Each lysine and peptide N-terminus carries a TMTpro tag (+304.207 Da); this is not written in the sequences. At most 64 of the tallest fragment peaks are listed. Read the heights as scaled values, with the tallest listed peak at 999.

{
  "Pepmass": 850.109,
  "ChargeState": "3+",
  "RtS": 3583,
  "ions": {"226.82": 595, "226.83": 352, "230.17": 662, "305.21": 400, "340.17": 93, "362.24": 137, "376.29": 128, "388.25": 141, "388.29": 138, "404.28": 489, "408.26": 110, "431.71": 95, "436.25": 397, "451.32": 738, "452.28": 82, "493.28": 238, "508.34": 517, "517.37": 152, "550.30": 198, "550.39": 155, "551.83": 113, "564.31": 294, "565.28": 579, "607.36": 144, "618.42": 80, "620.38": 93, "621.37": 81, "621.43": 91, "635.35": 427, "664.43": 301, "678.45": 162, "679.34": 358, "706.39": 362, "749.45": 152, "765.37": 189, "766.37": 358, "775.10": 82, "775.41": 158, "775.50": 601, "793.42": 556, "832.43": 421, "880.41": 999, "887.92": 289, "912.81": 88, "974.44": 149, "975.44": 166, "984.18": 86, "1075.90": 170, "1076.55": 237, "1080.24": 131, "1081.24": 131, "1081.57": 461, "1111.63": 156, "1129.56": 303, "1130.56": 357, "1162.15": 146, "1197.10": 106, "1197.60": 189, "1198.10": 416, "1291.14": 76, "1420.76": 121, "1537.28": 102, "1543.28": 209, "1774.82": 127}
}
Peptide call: FYRENDPTNSMNPGIGK
Confidence in the match: fairly high
Calculated mass: 2547.3037 Da | Share of listed intensity explained: 24% | Backbone bonds with an ion: 7 of 16 | Observed mass: 2547.305 Da
Matched peaks:
* 305.21 = cleaved tag
* 388.25 = y5++
* 451.32 = y1+
* 452.28 = b1+
* 508.34 = y2+
* 565.28 = b6++
* 621.43 = y3+
* 678.45 = y4+
* 775.50 = y5+
* 1129.56 = b6+
* 1130.56 = b6+ isotope

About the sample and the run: Digestion protease: trypsin. The measurements were made on Orbitrap Fusion Lumos.